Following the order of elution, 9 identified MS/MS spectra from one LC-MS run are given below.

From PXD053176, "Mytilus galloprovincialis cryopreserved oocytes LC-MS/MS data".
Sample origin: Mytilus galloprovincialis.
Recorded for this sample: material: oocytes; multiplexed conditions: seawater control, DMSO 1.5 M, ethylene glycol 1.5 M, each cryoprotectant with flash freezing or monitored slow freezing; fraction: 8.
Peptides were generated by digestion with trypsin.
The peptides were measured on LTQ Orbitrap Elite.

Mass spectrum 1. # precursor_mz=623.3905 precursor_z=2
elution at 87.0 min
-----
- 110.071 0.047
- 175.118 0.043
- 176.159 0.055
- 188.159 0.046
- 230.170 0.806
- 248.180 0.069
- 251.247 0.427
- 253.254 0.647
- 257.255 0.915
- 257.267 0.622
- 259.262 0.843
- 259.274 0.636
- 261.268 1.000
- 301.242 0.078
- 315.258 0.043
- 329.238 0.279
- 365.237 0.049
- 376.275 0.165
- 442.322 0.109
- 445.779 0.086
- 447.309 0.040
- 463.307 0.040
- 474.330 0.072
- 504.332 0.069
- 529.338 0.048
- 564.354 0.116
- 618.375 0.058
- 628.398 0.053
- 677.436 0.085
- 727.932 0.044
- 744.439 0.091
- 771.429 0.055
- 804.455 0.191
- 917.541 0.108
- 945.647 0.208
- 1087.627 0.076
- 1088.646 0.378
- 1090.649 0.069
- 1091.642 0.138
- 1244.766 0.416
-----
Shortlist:
- (+229.16)-VIWNGAK(+229.16): 0.90
Error: +1.4 ppm | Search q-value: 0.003 | Order taken from the database: none
Interpreted peaks:
-----
- 110.071 0.047 [?]
- 175.118 0.043 [?]
- 176.159 0.055 [?]
- 188.159 0.046 [?]
- 230.170 0.806 [intact tag]
- 248.180 0.069 [?]
- 251.247 0.427 [?]
- 253.254 0.647 [?]
- 257.255 0.915 [?]
- 257.267 0.622 [?]
- 259.262 0.843 [?]
- 259.274 0.636 [?]
- 261.268 1.000 [?]
- 301.242 0.078 [a1]
- 315.258 0.043 [?]
- 329.238 0.279 [b1]
- 365.237 0.049 [?]
- 376.275 0.165 [y1]
- 442.322 0.109 [b2]
- 445.779 0.086 [?]
- 447.309 0.040 [y2]
- 463.307 0.040 [?]
- 474.330 0.072 [?]
- 504.332 0.069 [y3]
- 529.338 0.048 [?]
- 564.354 0.116 [?]
- 618.375 0.058 [y4]
- 628.398 0.053 [b3]
- 677.436 0.085 [?]
- 727.932 0.044 [?]
- 744.439 0.091 [?]
- 771.429 0.055 [?]
- 804.455 0.191 [y5]
- 917.541 0.108 [y6]
- 945.647 0.208 [?]
- 1087.627 0.076 [?]
- 1088.646 0.378 [?]
- 1090.649 0.069 [?]
- 1091.642 0.138 [?]
- 1244.766 0.416 [?]
-----

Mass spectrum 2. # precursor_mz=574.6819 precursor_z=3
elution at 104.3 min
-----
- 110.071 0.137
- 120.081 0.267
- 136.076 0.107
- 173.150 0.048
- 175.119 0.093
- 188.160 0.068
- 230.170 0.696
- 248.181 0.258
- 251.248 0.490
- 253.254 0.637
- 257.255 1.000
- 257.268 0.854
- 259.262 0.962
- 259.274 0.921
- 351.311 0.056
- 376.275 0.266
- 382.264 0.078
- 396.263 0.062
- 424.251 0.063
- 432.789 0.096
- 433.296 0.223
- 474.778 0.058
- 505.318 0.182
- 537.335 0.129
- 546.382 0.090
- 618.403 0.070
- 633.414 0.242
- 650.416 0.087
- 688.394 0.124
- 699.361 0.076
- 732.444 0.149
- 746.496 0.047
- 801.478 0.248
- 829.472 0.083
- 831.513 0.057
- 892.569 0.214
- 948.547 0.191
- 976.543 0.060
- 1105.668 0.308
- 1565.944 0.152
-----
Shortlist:
- (+229.16)-RENSLFISLGK(+229.16): 0.90
Error: -0.2 ppm | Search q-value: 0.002 | Order taken from the database: R1-L5
Interpreted peaks:
-----
- 110.071 0.137 [?]
- 120.081 0.267 [imm. F]
- 136.076 0.107 [?]
- 173.150 0.048 [?]
- 175.119 0.093 [?]
- 188.160 0.068 [?]
- 230.170 0.696 [intact tag]
- 248.181 0.258 [?]
- 251.248 0.490 [?]
- 253.254 0.637 [?]
- 257.255 1.000 [?]
- 257.268 0.854 [?]
- 259.262 0.962 [?]
- 259.274 0.921 [?]
- 351.311 0.056 [?]
- 376.275 0.266 [y1]
- 382.264 0.078 [?]
- 396.263 0.062 [?]
- 424.251 0.063 [?]
- 432.789 0.096 [?]
- 433.296 0.223 [y2]
- 474.778 0.058 [?]
- 505.318 0.182 [?]
- 537.335 0.129 [?]
- 546.382 0.090 [y3]
- 618.403 0.070 [?]
- 633.414 0.242 [y4]
- 650.416 0.087 [?]
- 688.394 0.124 [?]
- 699.361 0.076 [b4-NH3]
- 732.444 0.149 [?]
- 746.496 0.047 [y5]
- 801.478 0.248 [a5]
- 829.472 0.083 [b5]
- 831.513 0.057 [?]
- 892.569 0.214 [?]
- 948.547 0.191 [a6]
- 976.543 0.060 [b6]
- 1105.668 0.308 [?]
- 1565.944 0.152 [?]
-----
Further peaks fit a co-eluting peptide: (+229.16)-K(+229.16)GFTVNIEK(+229.16), charge 3, m/z 575.03; its peaks: y2 505.318, y3 618.403, y4 732.444, y5 831.513, b4 892.569

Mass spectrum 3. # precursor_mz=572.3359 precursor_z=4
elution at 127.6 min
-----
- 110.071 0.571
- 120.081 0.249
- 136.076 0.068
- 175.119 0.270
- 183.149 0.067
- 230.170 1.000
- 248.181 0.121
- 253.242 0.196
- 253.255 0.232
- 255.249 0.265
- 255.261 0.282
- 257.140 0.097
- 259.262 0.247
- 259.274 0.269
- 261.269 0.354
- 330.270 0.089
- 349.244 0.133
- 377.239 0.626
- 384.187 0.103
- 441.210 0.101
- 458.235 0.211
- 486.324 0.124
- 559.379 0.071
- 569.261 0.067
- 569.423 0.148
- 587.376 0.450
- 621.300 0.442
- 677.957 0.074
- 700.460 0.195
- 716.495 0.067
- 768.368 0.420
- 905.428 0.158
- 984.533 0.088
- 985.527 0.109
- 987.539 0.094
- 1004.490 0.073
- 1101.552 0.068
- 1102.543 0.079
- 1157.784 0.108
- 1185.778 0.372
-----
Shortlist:
- (+229.16)-FPLLQK(+229.16)PVHFYGPER: 0.99
Error: +2.4 ppm | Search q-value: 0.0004 | Order taken from the database: P2-L3, Q5-K6, G12-E14
Interpreted peaks:
-----
- 110.071 0.571 [imm. H]
- 120.081 0.249 [imm. F]
- 136.076 0.068 [imm. Y]
- 175.119 0.270 [y1]
- 183.149 0.067 [?]
- 230.170 1.000 [intact tag]
- 248.181 0.121 [?]
- 253.242 0.196 [?]
- 253.255 0.232 [?]
- 255.249 0.265 [?]
- 255.261 0.282 [?]
- 257.140 0.097 [?]
- 259.262 0.247 [?]
- 259.274 0.269 [?]
- 261.269 0.354 [?]
- 330.270 0.089 [?]
- 349.244 0.133 [a1]
- 377.239 0.626 [b1]
- 384.187 0.103 [y3-NH3]
- 441.210 0.101 [y4-NH3]
- 458.235 0.211 [y4]
- 486.324 0.124 [int(QK(+229.16))]
- 559.379 0.071 [a3]
- 569.261 0.067 [?]
- 569.423 0.148 [?]
- 587.376 0.450 [b3]
- 621.300 0.442 [y5]
- 677.957 0.074 [?]
- 700.460 0.195 [b4]
- 716.495 0.067 [?]
- 768.368 0.420 [y6]
- 905.428 0.158 [y7]
- 984.533 0.088 [?]
- 985.527 0.109 [?]
- 987.539 0.094 [?]
- 1004.490 0.073 [y8]
- 1101.552 0.068 [y9]
- 1102.543 0.079 [?]
- 1157.784 0.108 [a6]
- 1185.778 0.372 [b6]
-----

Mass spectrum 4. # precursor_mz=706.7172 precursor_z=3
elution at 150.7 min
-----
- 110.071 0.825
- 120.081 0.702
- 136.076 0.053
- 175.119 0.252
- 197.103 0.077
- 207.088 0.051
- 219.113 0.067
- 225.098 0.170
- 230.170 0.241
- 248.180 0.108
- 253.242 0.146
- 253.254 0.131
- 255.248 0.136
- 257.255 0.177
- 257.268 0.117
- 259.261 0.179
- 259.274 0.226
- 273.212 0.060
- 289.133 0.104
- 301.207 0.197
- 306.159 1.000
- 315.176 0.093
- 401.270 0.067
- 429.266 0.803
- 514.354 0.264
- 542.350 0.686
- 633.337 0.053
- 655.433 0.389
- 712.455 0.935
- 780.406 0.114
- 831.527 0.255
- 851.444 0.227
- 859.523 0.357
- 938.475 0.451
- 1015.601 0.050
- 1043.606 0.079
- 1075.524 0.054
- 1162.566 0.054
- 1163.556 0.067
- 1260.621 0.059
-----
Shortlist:
- (+229.16)-AQILGFPSHSAFVLDMR: 0.99
Error: +0.1 ppm | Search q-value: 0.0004 | Order taken from the database: V13-D15
Interpreted peaks:
-----
- 110.071 0.825 [imm. H]
- 120.081 0.702 [imm. F]
- 136.076 0.053 [?]
- 175.119 0.252 [y1]
- 197.103 0.077 [int(SH-CO)]
- 207.088 0.051 [int(SH-H2O)]
- 219.113 0.067 [int(AF)]
- 225.098 0.170 [int(SH)]
- 230.170 0.241 [intact tag]
- 248.180 0.108 [?]
- 253.242 0.146 [?]
- 253.254 0.131 [?]
- 255.248 0.136 [?]
- 257.255 0.177 [?]
- 257.268 0.117 [?]
- 259.261 0.179 [?]
- 259.274 0.226 [?]
- 273.212 0.060 [a1]
- 289.133 0.104 [y2-NH3]
- 301.207 0.197 [b1]
- 306.159 1.000 [y2]
- 315.176 0.093 [?]
- 401.270 0.067 [a2]
- 429.266 0.803 [b2]
- 514.354 0.264 [a3]
- 542.350 0.686 [b3]
- 633.337 0.053 [y5]
- 655.433 0.389 [b4]
- 712.455 0.935 [b5]
- 780.406 0.114 [y6]
- 831.527 0.255 [a6]
- 851.444 0.227 [y7]
- 859.523 0.357 [b6]
- 938.475 0.451 [y8]
- 1015.601 0.050 [?]
- 1043.606 0.079 [b8]
- 1075.524 0.054 [y9]
- 1162.566 0.054 [y10]
- 1163.556 0.067 [?]
- 1260.621 0.059 [?]
-----

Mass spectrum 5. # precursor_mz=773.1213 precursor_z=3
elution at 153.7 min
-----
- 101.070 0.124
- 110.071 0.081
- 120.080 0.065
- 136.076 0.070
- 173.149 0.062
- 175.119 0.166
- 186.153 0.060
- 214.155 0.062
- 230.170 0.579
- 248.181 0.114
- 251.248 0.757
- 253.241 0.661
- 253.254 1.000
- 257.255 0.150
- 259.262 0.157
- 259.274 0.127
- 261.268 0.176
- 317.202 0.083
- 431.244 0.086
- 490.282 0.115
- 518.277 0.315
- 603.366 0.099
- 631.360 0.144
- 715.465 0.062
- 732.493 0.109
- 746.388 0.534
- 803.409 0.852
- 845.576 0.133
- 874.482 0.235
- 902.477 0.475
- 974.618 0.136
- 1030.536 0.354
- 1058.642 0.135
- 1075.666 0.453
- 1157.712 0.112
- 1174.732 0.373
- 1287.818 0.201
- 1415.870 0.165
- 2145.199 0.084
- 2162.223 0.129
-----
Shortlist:
- (+229.16)-SNSLDGVQIVTELSK(+229.16)LR: 0.99
Error: +0.1 ppm | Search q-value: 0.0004 | Order taken from the database: S14-L16
Interpreted peaks:
-----
- 101.070 0.124 [imm. Q]
- 110.071 0.081 [?]
- 120.080 0.065 [?]
- 136.076 0.070 [?]
- 173.149 0.062 [?]
- 175.119 0.166 [y1]
- 186.153 0.060 [?]
- 214.155 0.062 [?]
- 230.170 0.579 [intact tag]
- 248.181 0.114 [?]
- 251.248 0.757 [?]
- 253.241 0.661 [?]
- 253.254 1.000 [?]
- 257.255 0.150 [?]
- 259.262 0.157 [?]
- 259.274 0.127 [?]
- 261.268 0.176 [?]
- 317.202 0.083 [b1]
- 431.244 0.086 [b2]
- 490.282 0.115 [a3]
- 518.277 0.315 [b3]
- 603.366 0.099 [a4]
- 631.360 0.144 [b4]
- 715.465 0.062 [y4-NH3]
- 732.493 0.109 [y4]
- 746.388 0.534 [b5]
- 803.409 0.852 [b6]
- 845.576 0.133 [y5]
- 874.482 0.235 [a7]
- 902.477 0.475 [b7]
- 974.618 0.136 [y6]
- 1030.536 0.354 [b8]
- 1058.642 0.135 [y7-NH3]
- 1075.666 0.453 [y7]
- 1157.712 0.112 [y8-NH3]
- 1174.732 0.373 [y8]
- 1287.818 0.201 [y9]
- 1415.870 0.165 [y10]
- 2145.199 0.084 [?]
- 2162.223 0.129 [?]
-----

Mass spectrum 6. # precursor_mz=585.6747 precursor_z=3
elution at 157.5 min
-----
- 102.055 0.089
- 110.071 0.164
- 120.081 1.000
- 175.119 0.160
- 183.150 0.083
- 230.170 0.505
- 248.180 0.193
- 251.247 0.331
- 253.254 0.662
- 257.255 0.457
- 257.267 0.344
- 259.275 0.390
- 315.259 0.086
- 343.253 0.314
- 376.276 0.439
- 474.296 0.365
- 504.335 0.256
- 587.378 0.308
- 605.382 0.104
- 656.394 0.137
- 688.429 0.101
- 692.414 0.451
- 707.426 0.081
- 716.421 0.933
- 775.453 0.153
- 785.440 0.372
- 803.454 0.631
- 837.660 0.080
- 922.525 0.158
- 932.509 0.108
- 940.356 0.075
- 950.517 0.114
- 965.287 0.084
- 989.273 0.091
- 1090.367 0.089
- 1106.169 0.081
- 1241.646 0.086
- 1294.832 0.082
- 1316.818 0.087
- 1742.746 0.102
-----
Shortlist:
- (+229.16)-IMLESFISTQK(+229.16): 0.99
Error: -1.8 ppm | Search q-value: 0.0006 | Order taken from the database: none
Interpreted peaks:
-----
- 102.055 0.089 [imm. E]
- 110.071 0.164 [?]
- 120.081 1.000 [imm. F]
- 175.119 0.160 [?]
- 183.150 0.083 [?]
- 230.170 0.505 [intact tag]
- 248.180 0.193 [?]
- 251.247 0.331 [?]
- 253.254 0.662 [?]
- 257.255 0.457 [?]
- 257.267 0.344 [?]
- 259.275 0.390 [?]
- 315.259 0.086 [a1]
- 343.253 0.314 [b1]
- 376.276 0.439 [y1]
- 474.296 0.365 [b2]
- 504.335 0.256 [y2]
- 587.378 0.308 [b3]
- 605.382 0.104 [y3]
- 656.394 0.137 [?]
- 688.429 0.101 [a4]
- 692.414 0.451 [y4]
- 707.426 0.081 [?]
- 716.421 0.933 [b4]
- 775.453 0.153 [a5]
- 785.440 0.372 [b5-H2O]
- 803.454 0.631 [b5]
- 837.660 0.080 [?]
- 922.525 0.158 [a6]
- 932.509 0.108 [b6-H2O]
- 940.356 0.075 [?]
- 950.517 0.114 [b6]
- 965.287 0.084 [?]
- 989.273 0.091 [?]
- 1090.367 0.089 [?]
- 1106.169 0.081 [?]
- 1241.646 0.086 [?]
- 1294.832 0.082 [?]
- 1316.818 0.087 [?]
- 1742.746 0.102 [?]
-----

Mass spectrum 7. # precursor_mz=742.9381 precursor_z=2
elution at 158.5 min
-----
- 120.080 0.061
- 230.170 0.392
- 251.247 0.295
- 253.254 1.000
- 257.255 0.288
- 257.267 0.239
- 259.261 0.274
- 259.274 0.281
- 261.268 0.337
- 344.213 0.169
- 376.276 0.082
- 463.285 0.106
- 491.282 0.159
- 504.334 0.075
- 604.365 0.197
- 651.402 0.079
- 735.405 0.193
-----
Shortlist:
- (+229.16)-NFLMVFQK(+229.16): 0.99
Error: -0.7 ppm | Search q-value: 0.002 | Order taken from the database: none
Interpreted peaks:
-----
- 120.080 0.061 [imm. F]
- 230.170 0.392 [intact tag]
- 251.247 0.295 [?]
- 253.254 1.000 [?]
- 257.255 0.288 [?]
- 257.267 0.239 [?]
- 259.261 0.274 [?]
- 259.274 0.281 [?]
- 261.268 0.337 [?]
- 344.213 0.169 [b1]
- 376.276 0.082 [y1]
- 463.285 0.106 [a2]
- 491.282 0.159 [b2]
- 504.334 0.075 [y2]
- 604.365 0.197 [b3]
- 651.402 0.079 [y3]
- 735.405 0.193 [b4]
-----

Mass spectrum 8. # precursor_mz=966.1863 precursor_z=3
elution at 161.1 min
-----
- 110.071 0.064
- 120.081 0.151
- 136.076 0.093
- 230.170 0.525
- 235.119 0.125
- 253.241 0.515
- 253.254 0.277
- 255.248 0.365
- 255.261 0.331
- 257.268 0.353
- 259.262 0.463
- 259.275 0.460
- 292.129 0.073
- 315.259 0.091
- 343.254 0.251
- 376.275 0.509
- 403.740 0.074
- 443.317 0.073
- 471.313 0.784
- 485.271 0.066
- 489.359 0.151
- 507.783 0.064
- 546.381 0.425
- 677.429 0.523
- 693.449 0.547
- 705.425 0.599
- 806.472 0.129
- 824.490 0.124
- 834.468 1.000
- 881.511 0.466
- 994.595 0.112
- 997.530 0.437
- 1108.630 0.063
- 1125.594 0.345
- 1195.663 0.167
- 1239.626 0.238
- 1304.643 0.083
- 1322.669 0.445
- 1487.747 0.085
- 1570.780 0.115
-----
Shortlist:
- (+229.16)-LQPHEYQGGTFTISNLGMFGIK(+229.16): 0.99
Error: +0.4 ppm | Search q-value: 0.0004 | Order taken from the database: P3-H4, T10-F11, T12-I13
Interpreted peaks:
-----
- 110.071 0.064 [imm. H]
- 120.081 0.151 [imm. F]
- 136.076 0.093 [imm. Y]
- 230.170 0.525 [intact tag]
- 235.119 0.125 [int(PH)]
- 253.241 0.515 [?]
- 253.254 0.277 [?]
- 255.248 0.365 [?]
- 255.261 0.331 [?]
- 257.268 0.353 [?]
- 259.262 0.463 [?]
- 259.275 0.460 [?]
- 292.129 0.073 [int(YQ)]
- 315.259 0.091 [a1]
- 343.254 0.251 [b1]
- 376.275 0.509 [y1]
- 403.740 0.074 [?]
- 443.317 0.073 [a2]
- 471.313 0.784 [b2]
- 485.271 0.066 [?]
- 489.359 0.151 [y2]
- 507.783 0.064 [?]
- 546.381 0.425 [y3]
- 677.429 0.523 [a4]
- 693.449 0.547 [y4]
- 705.425 0.599 [b4]
- 806.472 0.129 [a5]
- 824.490 0.124 [y5]
- 834.468 1.000 [b5]
- 881.511 0.466 [y6]
- 994.595 0.112 [y7]
- 997.530 0.437 [b6]
- 1108.630 0.063 [y8]
- 1125.594 0.345 [b7]
- 1195.663 0.167 [y9]
- 1239.626 0.238 [b9]
- 1304.643 0.083 [?]
- 1322.669 0.445 [b10-H2O]
- 1487.747 0.085 [b11]
- 1570.780 0.115 [b12-H2O]
-----

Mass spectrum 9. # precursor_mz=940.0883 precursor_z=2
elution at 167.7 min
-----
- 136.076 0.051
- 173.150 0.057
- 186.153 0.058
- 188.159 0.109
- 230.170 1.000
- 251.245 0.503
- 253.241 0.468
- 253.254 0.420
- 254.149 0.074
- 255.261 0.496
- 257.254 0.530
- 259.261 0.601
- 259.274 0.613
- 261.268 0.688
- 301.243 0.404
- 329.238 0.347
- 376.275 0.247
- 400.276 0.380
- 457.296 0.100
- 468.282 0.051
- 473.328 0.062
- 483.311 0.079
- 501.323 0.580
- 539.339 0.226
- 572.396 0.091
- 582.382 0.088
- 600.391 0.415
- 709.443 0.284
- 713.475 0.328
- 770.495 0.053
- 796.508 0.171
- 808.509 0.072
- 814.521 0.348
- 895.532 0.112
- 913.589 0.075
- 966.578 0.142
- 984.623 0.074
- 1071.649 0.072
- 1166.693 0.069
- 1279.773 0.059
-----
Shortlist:
- (+229.16)-VATVLTVASVGLYK(+229.16): 0.99
Error: +1.3 ppm | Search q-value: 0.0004 | Order taken from the database: G11-L12
Interpreted peaks:
-----
- 136.076 0.051 [imm. Y]
- 173.150 0.057 [?]
- 186.153 0.058 [?]
- 188.159 0.109 [?]
- 230.170 1.000 [intact tag]
- 251.245 0.503 [?]
- 253.241 0.468 [?]
- 253.254 0.420 [?]
- 254.149 0.074 [?]
- 255.261 0.496 [?]
- 257.254 0.530 [?]
- 259.261 0.601 [?]
- 259.274 0.613 [?]
- 261.268 0.688 [?]
- 301.243 0.404 [a1]
- 329.238 0.347 [b1]
- 376.275 0.247 [y1]
- 400.276 0.380 [b2]
- 457.296 0.100 [?]
- 468.282 0.051 [?]
- 473.328 0.062 [a3]
- 483.311 0.079 [b3-H2O]
- 501.323 0.580 [b3]
- 539.339 0.226 [y2]
- 572.396 0.091 [a4]
- 582.382 0.088 [b4-H2O]
- 600.391 0.415 [b4]
- 709.443 0.284 [y4]
- 713.475 0.328 [b5]
- 770.495 0.053 [?]
- 796.508 0.171 [b6-H2O]
- 808.509 0.072 [y5]
- 814.521 0.348 [b6]
- 895.532 0.112 [y6]
- 913.589 0.075 [b7]
- 966.578 0.142 [y7]
- 984.623 0.074 [b8]
- 1071.649 0.072 [b9]
- 1166.693 0.069 [y9]
- 1279.773 0.059 [y10]
-----